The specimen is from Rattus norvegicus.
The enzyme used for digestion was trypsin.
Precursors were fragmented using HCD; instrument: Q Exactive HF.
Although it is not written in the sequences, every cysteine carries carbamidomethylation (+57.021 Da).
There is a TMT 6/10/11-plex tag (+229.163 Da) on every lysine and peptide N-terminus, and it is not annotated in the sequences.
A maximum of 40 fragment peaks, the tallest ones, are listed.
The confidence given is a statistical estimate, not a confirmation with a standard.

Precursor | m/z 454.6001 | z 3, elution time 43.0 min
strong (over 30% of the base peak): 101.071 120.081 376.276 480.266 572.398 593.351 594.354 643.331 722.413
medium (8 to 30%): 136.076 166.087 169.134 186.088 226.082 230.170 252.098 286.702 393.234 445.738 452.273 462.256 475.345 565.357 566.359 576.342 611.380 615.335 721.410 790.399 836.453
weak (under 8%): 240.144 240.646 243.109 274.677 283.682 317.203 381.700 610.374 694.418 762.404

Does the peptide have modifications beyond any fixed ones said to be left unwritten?
No reportable modification.

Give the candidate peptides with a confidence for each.
SYYFPVK
Confidence: 99%
Close rivals: none in contention

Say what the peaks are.
120.081 -> imm. F; 480.266 -> b2; 643.331 -> b3; 572.398 -> y3; 376.276 -> y1; 475.345 -> y2; 136.076 -> imm. Y; 615.335 -> a3; 230.170 -> intact tag; 286.702 -> y3²⁺; 462.256 -> b2-H2O; 790.399 -> b4; 452.273 -> a2; 317.203 -> b1; 762.404 -> a4

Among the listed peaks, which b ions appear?
b1, b2, b3 and b4.

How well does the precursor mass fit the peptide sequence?
m/z calculated: 454.6005. Resulting error: -0.9 ppm.

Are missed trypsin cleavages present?
Zero missed sites.

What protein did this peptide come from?
Splicing factor 3B subunit 3 (Sf3b3, E9PT66), residues 1165 to 1171; number of other genes with the same peptide: 1.